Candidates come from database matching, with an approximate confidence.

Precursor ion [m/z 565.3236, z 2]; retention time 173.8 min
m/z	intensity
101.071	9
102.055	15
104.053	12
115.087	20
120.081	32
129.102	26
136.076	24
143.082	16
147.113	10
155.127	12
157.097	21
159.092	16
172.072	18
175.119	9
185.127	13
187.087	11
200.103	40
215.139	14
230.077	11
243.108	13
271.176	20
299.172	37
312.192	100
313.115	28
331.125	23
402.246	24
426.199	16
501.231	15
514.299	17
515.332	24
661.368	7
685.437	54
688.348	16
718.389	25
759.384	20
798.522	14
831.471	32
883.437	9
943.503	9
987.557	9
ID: (carb)-VGVIGFPNVGK (99%)
Modified residues: carbamylation on the N-terminus | Formula: C52H84N14O14 | Theoretical neutral mass: 1128.6291 Da | Precursor error: +3.1 ppm | Explained intensity: 34% | Source protein: Guanine nucleotide-binding protein-like 3 (GNL3, Q9BVP2) | Location: 257-267 | Organism: Homo sapiens | Neutral mass: 1128.633 Da | Stretches of unproven order: P7-G10
Fragment assignments:
  200.103 b2+
  299.172 b3+
  120.081 immonium F
  831.471 y8+
  129.102 y1-H2O+
  718.389 y7+
  115.087 a1+
  271.176 a3+
  514.299 y5+
  143.082 b1+
  147.113 y1+
  987.557 y10+
  661.368 y6+

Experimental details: The sample was prepared from Homo sapiens. Recorded for this sample: material: cells; strain: 143B.TK- and its rho0 derivative (mixed); method: SILAC labelling, Q Exactive; silac mix: rho0 cells versus parental 143B.TK- cells. Digestion: trypsin. Fragmentation = HCD.